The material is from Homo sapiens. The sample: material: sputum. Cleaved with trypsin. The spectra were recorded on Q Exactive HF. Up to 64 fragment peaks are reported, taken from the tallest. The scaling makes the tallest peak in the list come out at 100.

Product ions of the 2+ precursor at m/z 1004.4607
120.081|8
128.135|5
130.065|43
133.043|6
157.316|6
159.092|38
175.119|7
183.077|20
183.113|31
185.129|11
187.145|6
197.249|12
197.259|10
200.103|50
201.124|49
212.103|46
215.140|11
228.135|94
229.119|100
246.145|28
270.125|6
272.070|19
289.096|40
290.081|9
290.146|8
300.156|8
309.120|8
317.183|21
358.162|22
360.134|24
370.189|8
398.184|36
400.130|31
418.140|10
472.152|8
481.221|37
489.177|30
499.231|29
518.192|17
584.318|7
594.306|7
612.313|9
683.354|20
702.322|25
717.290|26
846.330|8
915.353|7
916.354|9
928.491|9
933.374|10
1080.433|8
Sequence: DIEC(cam)QAESFPNWTLAQV - 99%
Chemical formula: C88H130N22O30S
Intensity explained: 58%
Bonds covered: 8 of 16
Organism: Homo sapiens
Termini: one end was not made by the enzyme
Residues whose order the peaks leave open: D1-I2, Q5-A6, S8-F9, P10-L14, Q16-V17
Fragment annotation: 246.145 -> y2, 317.183 -> y3, 928.491 -> y8, 229.119 -> b2, 358.162 -> b3, 518.192 -> b4, 717.290 -> b6, 846.330 -> b7, 1080.433 -> b9, 228.135 -> y2-H2O, 300.156 -> y3-NH3, 915.353 -> b8-H2O, 201.124 -> a2, 360.134 -> internal C(cam)QA, 398.184 -> internal PNW, 400.130 -> internal EC(cam)Q-H2O, 418.140 -> internal EC(cam)Q, 489.177 -> internal EC(cam)QA, 499.231 -> internal PNWT, 612.313 -> internal PNWTL, 683.354 -> internal PNWTLA, 120.081 -> imm F, 133.043 -> imm C(cam), 159.092 -> imm W